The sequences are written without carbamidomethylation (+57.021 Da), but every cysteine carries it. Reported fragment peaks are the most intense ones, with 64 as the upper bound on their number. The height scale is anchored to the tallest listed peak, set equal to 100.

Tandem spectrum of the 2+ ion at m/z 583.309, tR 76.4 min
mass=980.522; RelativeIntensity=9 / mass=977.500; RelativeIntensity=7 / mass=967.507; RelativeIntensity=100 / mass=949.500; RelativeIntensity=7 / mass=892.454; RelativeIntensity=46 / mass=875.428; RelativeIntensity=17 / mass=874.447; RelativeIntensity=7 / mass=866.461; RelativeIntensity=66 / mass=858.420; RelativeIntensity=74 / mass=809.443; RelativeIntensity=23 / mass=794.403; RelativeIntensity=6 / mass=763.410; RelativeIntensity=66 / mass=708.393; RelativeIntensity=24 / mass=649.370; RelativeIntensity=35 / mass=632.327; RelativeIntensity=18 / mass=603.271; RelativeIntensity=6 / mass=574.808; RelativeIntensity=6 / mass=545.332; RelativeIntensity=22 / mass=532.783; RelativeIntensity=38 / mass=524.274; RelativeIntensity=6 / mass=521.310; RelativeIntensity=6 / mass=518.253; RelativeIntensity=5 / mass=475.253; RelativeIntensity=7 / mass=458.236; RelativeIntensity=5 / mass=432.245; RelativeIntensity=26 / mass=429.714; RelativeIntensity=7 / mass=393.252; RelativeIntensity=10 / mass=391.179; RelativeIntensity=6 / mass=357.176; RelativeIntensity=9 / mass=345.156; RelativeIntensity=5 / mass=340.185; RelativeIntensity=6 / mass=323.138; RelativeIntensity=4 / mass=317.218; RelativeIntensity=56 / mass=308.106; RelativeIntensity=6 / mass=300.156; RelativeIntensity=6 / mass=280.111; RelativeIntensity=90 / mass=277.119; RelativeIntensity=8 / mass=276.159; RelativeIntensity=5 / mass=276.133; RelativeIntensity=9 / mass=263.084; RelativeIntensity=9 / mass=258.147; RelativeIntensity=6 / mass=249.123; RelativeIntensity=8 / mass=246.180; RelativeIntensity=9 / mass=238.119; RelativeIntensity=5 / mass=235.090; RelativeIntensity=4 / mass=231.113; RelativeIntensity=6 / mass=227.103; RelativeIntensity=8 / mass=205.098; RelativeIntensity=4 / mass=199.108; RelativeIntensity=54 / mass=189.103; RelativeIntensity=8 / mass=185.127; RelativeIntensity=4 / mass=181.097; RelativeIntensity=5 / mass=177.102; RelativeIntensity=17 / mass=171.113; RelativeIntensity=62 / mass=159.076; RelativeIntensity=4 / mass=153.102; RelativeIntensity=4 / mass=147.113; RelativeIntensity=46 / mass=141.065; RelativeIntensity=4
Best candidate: TPTGTYIDGIK
Posterior probability: 99%
Also possible: none
Modified residues: none; Formula: C52H84N12O18; Calculated monoisotopic mass: 1164.6027 Da; Share of listed intensity explained: 51%; Taxon: Bdellovibrio bacteriovorus; Residues whose order the peaks leave open: G9-I10
Marked peaks:
mass=980.522; RelativeIntensity=9; label=? / mass=977.500; RelativeIntensity=7; label=? / mass=967.507; RelativeIntensity=100; label=y9 / mass=949.500; RelativeIntensity=7; label=y9-H2O / mass=892.454; RelativeIntensity=46; label=? / mass=875.428; RelativeIntensity=17; label=? / mass=874.447; RelativeIntensity=7; label=? / mass=866.461; RelativeIntensity=66; label=y8 / mass=858.420; RelativeIntensity=74; label=? / mass=809.443; RelativeIntensity=23; label=y7 / mass=794.403; RelativeIntensity=6; label=? / mass=763.410; RelativeIntensity=66; label=? / mass=708.393; RelativeIntensity=24; label=y6 / mass=649.370; RelativeIntensity=35; label=? / mass=632.327; RelativeIntensity=18; label=? / mass=603.271; RelativeIntensity=6; label=b6-H2O / mass=574.808; RelativeIntensity=6; label=? / mass=545.332; RelativeIntensity=22; label=y5 / mass=532.783; RelativeIntensity=38; label=y10^2 / mass=524.274; RelativeIntensity=6; label=y10-NH3^2 / mass=521.310; RelativeIntensity=6; label=? / mass=518.253; RelativeIntensity=5; label=? / mass=475.253; RelativeIntensity=7; label=y9-H2O^2 / mass=458.236; RelativeIntensity=5; label=? / mass=432.245; RelativeIntensity=26; label=y4 / mass=429.714; RelativeIntensity=7; label=? / mass=393.252; RelativeIntensity=10; label=? / mass=391.179; RelativeIntensity=6; label=? / mass=357.176; RelativeIntensity=9; label=b4 / mass=345.156; RelativeIntensity=5; label=? / mass=340.185; RelativeIntensity=6; label=? / mass=323.138; RelativeIntensity=4; label=? / mass=317.218; RelativeIntensity=56; label=y3 / mass=308.106; RelativeIntensity=6; label=? / mass=300.156; RelativeIntensity=6; label=b3 / mass=280.111; RelativeIntensity=90; label=? / mass=277.119; RelativeIntensity=8; label=? / mass=276.159; RelativeIntensity=5; label=? / mass=276.133; RelativeIntensity=9; label=? / mass=263.084; RelativeIntensity=9; label=? / mass=258.147; RelativeIntensity=6; label=? / mass=249.123; RelativeIntensity=8; label=? / mass=246.180; RelativeIntensity=9; label=? / mass=238.119; RelativeIntensity=5; label=? / mass=235.090; RelativeIntensity=4; label=? / mass=231.113; RelativeIntensity=6; label=? / mass=227.103; RelativeIntensity=8; label=? / mass=205.098; RelativeIntensity=4; label=? / mass=199.108; RelativeIntensity=54; label=b2 / mass=189.103; RelativeIntensity=8; label=? / mass=185.127; RelativeIntensity=4; label=? / mass=181.097; RelativeIntensity=5; label=b2-H2O / mass=177.102; RelativeIntensity=17; label=? / mass=171.113; RelativeIntensity=62; label=a2 / mass=159.076; RelativeIntensity=4; label=internal-TG / mass=153.102; RelativeIntensity=4; label=? / mass=147.113; RelativeIntensity=46; label=y1 / mass=141.065; RelativeIntensity=4; label=internal-TG-H2O
Likely co-fragmented peptide: AGFENGAQFVK, 2+, precursor 584.29. Ions: y2 246.180, b3 276.133, y3 393.252, y4 521.310, y6 649.370, y7 763.410, y8 892.454

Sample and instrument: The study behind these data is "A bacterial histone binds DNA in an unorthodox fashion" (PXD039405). Recorded for this sample: organism: Bdellovibrio bacteriovorus; material: cells; extract: whole cell extract; method: Q Exactive, HCD, 120 min gradient. Enzyme used for proteolysis: trypsin. Peptide fragmentation: HCD.